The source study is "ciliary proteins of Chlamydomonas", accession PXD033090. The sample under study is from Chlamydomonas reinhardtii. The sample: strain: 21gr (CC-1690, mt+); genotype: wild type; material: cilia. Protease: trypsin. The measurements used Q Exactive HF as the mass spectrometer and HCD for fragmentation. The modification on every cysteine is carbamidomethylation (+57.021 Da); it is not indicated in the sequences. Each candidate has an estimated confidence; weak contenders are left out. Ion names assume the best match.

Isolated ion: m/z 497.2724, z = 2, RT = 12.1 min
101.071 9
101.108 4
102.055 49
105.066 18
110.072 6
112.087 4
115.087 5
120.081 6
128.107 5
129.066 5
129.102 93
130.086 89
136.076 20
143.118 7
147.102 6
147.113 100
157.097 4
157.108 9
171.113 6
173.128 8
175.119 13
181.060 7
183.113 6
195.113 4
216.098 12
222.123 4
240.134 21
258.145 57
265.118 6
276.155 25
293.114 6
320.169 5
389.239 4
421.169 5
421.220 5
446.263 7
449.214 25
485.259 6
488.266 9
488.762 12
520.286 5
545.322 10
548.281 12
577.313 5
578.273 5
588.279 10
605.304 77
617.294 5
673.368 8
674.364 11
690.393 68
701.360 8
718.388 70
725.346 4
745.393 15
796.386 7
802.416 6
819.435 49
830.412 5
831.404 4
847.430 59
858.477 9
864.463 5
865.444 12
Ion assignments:
- 147.113: y1
- 276.155: y2
- 389.239: y3
- 446.263: y4
- 674.364: y6
- 320.169: b2
- 449.214: b3
- 548.281: b4
- 605.304: b5
- 718.388: b6
- 847.430: b7
- 129.102: y1-H2O
- 130.086: y1-NH3
- 258.145: y2-H2O
- 588.279: b5-NH3
- 701.360: b6-NH3
- 421.220: a3
- 520.286: a4
- 577.313: a5
- 690.393: a6
- 819.435: a7
- 488.266: prec-H2O^2
- 488.762: prec-NH3^2
- 143.118: internal GL-CO
- 157.097: internal VG
- 171.113: internal GL
- 265.118: internal YE-CO
- 293.114: internal YE
- 101.108: immonium K
- 102.055: immonium E
- 112.087: immonium R-NH3
- 136.076: immonium Y
Proposed sequence: RYEVGLEK
Match confidence: near certain
Molecular formula: C44H72N12O14
Calculated monoisotopic mass: 992.5291 Da
Mass error: +1.2 ppm
Matched intensity: 78%
Cleavages seen: 6 of 7
Precursor neutral mass: 992.530 Da